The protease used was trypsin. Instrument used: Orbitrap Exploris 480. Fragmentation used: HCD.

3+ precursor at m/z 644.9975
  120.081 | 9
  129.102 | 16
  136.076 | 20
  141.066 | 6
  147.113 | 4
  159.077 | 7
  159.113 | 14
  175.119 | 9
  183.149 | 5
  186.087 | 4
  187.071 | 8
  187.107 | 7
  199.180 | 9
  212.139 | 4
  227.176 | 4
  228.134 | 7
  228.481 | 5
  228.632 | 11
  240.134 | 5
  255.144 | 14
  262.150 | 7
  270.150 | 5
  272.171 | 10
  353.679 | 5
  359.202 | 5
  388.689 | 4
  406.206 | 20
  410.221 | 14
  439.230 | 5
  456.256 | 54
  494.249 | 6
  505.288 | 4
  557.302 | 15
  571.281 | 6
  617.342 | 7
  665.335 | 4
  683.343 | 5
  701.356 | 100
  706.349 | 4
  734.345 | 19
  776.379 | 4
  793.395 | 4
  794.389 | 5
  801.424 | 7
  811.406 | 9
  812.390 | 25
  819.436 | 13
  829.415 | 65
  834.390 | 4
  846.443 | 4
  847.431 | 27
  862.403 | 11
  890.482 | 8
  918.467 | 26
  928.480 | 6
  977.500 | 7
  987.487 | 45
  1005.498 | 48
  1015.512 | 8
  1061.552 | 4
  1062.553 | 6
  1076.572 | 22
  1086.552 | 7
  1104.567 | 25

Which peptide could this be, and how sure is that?
ADVERYIASVQGSTPSPR, probability 0.99

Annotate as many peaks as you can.
701.36 is y(7), 829.42 is y(8), 456.26 is y(4), 1005.50 is b(9), 987.49 is b(9)-H2O, 847.43 is b(7), 918.47 is b(8), 1104.57 is b(10), 812.39 is y(8)-NH3, 1076.57 is a(10), 136.08 is immonium Y, 406.21 is y(8)-H2O²⁺, 734.35 is b(6), 557.30 is y(5), 159.11 is int SV-CO, 255.14 is y(2)-NH3, 819.44 is a(7), 228.63 is y(4)²⁺, 272.17 is y(2), 811.41 is y(8)-H2O, 175.12 is y(1), 187.07 is b(2), 1015.51 is y(10), 187.11 is int SV, 977.50 is a(9), 159.08 is a(2), 1086.55 is y(11), 228.13 is int VQ, 571.28 is b(5), 494.25 is b(9)-H2O²⁺, 928.48 is y(9), 439.23 is y(4)-NH3, 683.34 is y(7)-H2O, 359.20 is y(3), 270.15 is y(5)-H2O²⁺, 706.35 is a(6), 186.09 is int QG